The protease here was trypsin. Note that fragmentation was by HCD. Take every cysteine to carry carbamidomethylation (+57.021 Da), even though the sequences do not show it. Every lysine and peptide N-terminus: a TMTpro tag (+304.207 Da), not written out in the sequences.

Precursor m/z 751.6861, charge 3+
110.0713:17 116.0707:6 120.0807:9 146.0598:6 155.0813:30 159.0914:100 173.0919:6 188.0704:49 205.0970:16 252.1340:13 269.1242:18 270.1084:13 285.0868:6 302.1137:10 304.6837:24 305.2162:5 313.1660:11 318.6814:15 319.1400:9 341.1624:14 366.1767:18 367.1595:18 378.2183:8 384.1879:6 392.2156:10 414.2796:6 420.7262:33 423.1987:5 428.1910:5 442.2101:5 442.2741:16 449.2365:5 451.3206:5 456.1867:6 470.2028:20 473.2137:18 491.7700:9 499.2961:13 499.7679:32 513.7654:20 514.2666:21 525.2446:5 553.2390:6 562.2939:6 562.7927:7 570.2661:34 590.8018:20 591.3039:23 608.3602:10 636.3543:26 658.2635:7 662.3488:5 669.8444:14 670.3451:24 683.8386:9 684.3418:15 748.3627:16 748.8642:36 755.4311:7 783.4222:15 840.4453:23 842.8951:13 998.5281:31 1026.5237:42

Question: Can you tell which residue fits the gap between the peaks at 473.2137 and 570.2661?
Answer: Here the gap is 97.0524, a match for proline (P) with its residue mass of 97.0528.

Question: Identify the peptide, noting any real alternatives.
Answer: HGHFGWPGWEMGPPGNW
ID confidence: 0.99
Other contenders: none

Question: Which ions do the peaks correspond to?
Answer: [(205.0970, "y1"), (319.1400, "y2"), (473.2137, "y4"), (570.2661, "y5"), (442.2741, "b1"), (499.2961, "b2"), (636.3543, "b3"), (318.6814, "b3^2"), (783.4222, "b4"), (392.2156, "b4^2"), (840.4453, "b5"), (420.7262, "b5^2"), (1026.5237, "b6"), (513.7654, "b6^2"), (562.2939, "b7^2"), (590.8018, "b8^2"), (683.8386, "b9^2"), (748.3627, "b10^2"), (302.1137, "y2-17"), (456.1867, "y4-17"), (553.2390, "y5-17"), (414.2796, "a1"), (608.3602, "a3"), (755.4311, "a4"), (998.5281, "a6"), (155.0813, "int PG"), (252.1340, "int GPP"), (269.1242, "int PGN"), (341.1624, "int GWP"), (366.1767, "int PPGN"), (470.2028, "int PGWE"), (658.2635, "int PGWEMG"), (110.0713, "imm H"), (120.0807, "imm F"), (159.0914, "imm W"), (305.2162, "cleaved tag"), (514.2666, "b6^2 isotope"), (562.7927, "b7^2 isotope"), (591.3039, "b8^2 isotope")]

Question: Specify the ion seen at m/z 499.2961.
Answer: That's b2 at m/z 499.2961, in other words the first 2 residues (HG), charge 1+.